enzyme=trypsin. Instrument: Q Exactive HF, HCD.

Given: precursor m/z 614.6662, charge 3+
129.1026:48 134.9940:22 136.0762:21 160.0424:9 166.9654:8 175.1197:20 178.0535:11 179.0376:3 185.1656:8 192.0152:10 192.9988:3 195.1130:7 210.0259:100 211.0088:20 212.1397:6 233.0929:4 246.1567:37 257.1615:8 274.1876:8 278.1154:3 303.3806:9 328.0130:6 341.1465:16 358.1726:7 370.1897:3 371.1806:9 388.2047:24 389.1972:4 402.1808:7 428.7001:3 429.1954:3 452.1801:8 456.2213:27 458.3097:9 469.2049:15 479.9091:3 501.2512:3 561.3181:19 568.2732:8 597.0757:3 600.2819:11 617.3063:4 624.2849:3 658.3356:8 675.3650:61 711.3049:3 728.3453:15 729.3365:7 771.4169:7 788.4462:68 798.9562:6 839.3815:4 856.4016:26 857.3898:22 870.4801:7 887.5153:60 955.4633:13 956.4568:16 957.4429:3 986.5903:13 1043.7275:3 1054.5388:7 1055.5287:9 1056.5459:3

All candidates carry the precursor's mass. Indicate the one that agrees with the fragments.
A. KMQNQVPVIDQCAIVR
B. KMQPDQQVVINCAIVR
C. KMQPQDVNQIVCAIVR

B, that is, KMQPDQQVVINCAIVR. Matching b and y ions: 6 for A, 15 for B and 6 for C.

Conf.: 99%
Fragment ions: y7 (788.4462); y6 (675.3650); y8 (887.5153); b7 (856.4016); b3 (388.2047); y1 (175.1197); y5 (561.3181); internal QPD (341.1465); internal QPDQ (469.2049); b6 (728.3453); b8 (955.4633); y9 (986.5903); b5 (600.2819); b3-NH3 (371.1806); y4 (458.3097); y6-NH3 (658.3356); y2 (274.1876); y2-NH3 (257.1615); internal PDQQV (568.2732); internal INCA (402.1808); y7-NH3 (771.4169); y8-NH3 (870.4801); b9 (1054.5388); b7-NH3 (839.3815); b7^2 (428.7001); b3-H2O (370.1897)